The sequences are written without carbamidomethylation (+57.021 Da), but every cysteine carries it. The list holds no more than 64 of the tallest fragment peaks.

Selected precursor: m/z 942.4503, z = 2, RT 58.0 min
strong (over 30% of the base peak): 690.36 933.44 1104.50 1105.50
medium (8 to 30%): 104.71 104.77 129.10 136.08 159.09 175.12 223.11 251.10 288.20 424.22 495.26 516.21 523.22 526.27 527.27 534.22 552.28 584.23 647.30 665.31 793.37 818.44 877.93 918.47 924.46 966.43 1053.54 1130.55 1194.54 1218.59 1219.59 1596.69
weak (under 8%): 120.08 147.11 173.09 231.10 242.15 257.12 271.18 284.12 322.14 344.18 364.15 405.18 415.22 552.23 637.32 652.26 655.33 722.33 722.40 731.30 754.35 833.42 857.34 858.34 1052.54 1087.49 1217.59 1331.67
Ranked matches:
#1 EAYFSRPDIDSWELR | 99%
PTMs: none | Chemical formula: C85H122N22O27 | Monoisotopic mass: 1882.8850 Da | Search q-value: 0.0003 | Source protein: Cytochrome c oxidase subunit 5A, mitochondrial (LOC116286447, A0A6P8GZ86) | Precursor neutral mass: 1882.886 Da | Termini: one end was not made by the enzyme
Explained peaks:
690.36 y5
933.44 parent-H2O++
1194.54 b10
288.20 y2
136.08 imm Y
1130.55 y9
966.43 b8
918.47 y7
175.12 y1
877.93 y14++
1596.69 b13
159.09 imm W
754.35 b6
120.08 imm F
173.09 a2
271.18 y2-NH3
364.15 b3

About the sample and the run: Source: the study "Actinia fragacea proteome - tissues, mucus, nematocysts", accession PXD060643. Organism: Actinia fragacea. Recorded for this sample: extract: SDT buffer protein extract, trypsin digest. Cleaved with trypsin. Acquisition details: instrument Q Exactive HF, fragmentation HCD.